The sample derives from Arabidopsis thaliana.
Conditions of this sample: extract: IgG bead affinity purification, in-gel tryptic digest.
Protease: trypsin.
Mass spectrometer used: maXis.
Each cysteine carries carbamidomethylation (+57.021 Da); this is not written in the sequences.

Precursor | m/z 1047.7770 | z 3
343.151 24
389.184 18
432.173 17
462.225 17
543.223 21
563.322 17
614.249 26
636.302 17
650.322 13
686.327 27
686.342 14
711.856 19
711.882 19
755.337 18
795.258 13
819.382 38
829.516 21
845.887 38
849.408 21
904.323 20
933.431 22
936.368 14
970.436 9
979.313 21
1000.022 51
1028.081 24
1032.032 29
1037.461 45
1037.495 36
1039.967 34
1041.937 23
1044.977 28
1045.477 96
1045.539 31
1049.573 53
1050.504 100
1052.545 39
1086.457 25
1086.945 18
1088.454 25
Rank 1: AGDNNAANLEGGSGDSHQSDQGFFDAAFADR - 60%
Precursor neutral mass: 3140.309 Da
Labelled peaks:
343.151 24 ?
389.184 18 ?
432.173 17 ?
462.225 17 ?
543.223 21 b6
563.322 17 ?
614.249 26 b7
636.302 17 ?
650.322 13 y6
686.327 27 ?
686.342 14 ?
711.856 19 ?
711.882 19 ?
755.337 18 ?
795.258 13 ?
819.382 38 ?
829.516 21 ?
845.887 38 ?
849.408 21 ?
904.323 20 ?
933.431 22 ?
936.368 14 ?
970.436 9 b10
979.313 21 ?
1000.022 51 ?
1028.081 24 ?
1032.032 29 ?
1037.461 45 ?
1037.495 36 ?
1039.967 34 ?
1041.937 23 b22++
1044.977 28 ?
1045.477 96 ?
1045.539 31 ?
1049.573 53 ?
1050.504 100 ?
1052.545 39 ?
1086.457 25 y21++
1086.945 18 ?
1088.454 25 ?